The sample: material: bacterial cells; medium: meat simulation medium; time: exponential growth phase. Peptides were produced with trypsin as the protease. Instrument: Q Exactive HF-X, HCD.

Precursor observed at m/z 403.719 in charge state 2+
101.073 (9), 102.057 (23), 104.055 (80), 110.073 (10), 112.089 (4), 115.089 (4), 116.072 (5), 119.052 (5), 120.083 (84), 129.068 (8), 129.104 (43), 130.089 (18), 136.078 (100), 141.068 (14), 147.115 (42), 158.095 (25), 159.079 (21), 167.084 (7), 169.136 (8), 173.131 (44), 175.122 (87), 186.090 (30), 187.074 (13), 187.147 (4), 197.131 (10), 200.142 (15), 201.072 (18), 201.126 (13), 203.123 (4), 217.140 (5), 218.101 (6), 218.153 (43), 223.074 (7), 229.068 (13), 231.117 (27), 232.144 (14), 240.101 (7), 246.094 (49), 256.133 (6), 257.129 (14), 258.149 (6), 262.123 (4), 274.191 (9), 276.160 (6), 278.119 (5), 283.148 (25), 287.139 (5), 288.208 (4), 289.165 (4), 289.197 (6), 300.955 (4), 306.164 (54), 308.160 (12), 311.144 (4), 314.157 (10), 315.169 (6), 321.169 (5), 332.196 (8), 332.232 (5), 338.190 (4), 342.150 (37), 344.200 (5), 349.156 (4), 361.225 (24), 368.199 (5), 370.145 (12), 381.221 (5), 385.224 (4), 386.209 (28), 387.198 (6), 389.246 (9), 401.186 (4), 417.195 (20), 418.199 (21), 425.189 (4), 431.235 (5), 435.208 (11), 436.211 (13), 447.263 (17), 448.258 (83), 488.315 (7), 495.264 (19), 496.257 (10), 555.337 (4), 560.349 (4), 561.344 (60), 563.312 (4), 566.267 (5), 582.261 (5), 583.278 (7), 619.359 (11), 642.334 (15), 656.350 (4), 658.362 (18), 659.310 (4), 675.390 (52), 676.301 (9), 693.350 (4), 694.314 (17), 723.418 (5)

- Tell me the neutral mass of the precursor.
  805.423 Da, i.e. (m/z − 1.00728) × 2.

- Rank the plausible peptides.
  MNISSVR 0.99

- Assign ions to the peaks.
  175.122 = y1, 448.258 = y4, 104.055 = immonium M, 561.344 = y5, 675.390 = y6, 246.094 = b2, 342.150 = b3-NH3, 158.095 = y1-NH3, 361.225 = y3, 658.362 = y6-NH3, 229.068 = b2-NH3, 274.191 = y2, 218.101 = a2, 315.169 = int(NIS), 431.235 = y4-NH3, 344.200 = y3-NH3, 112.089 = immonium R-NH3

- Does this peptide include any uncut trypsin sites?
  Count: 0.

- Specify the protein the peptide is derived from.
  Cysteine desulfurase (sufS, A0A1D2JWC2, Brochothrix thermosphacta), residues 1 to 7.

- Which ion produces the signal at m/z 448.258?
  That's y4 at m/z 448.258, in other words the last 4 residues (SSVR), charge 1+.

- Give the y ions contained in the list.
  y1, y2, y3, y4, y5 and y6.